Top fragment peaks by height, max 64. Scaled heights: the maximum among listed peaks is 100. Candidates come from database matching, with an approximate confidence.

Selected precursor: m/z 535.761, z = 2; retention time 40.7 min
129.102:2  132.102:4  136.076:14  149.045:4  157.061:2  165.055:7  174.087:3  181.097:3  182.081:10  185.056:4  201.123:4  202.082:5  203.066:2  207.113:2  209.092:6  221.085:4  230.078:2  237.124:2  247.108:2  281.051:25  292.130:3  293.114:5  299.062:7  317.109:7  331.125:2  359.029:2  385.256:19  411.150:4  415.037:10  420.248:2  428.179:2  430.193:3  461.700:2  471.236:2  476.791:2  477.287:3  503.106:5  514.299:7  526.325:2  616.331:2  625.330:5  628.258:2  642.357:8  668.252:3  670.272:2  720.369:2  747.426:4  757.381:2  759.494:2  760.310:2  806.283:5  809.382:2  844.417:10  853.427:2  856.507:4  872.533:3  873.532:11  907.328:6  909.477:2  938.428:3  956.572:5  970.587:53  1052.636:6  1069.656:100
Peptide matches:
  EPSDQEPRL: 99%
PTMs: none; Chemical formula: C44H71N13O18; Theoretical neutral mass: 1069.5040 Da; Protein: UBX domain-containing protein 10 (UBXN10, Q96LJ8); Residues: 191-199; Precursor neutral mass: 1069.507 Da
Fragment ions:
- y1+ +L, 132.102
- y3+ +PR, 385.256
- y4+ +E, 514.299
- y5+ +Q, 642.357
- y6+ +D, 757.381
- y7+ +S, 844.417
- y8++ +P, 471.236
- y5-NH3+, 625.330
- b2-H2O+, 209.092
- b4-H2O+, 411.150
- b6-H2O+, 668.252
- b8-NH3++, 461.700

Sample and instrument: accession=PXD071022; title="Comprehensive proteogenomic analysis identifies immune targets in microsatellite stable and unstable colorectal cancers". Derived from Homo sapiens. Conditions of this sample: material: primary tumor tissue (large intestine); clinical group: colorectal adenocarcinoma; extract: HLA class I peptides (W6/32 immunoprecipitation). The spectra come from peptides that were not subjected to protease digestion. Note that the instrument was Orbitrap Ascend.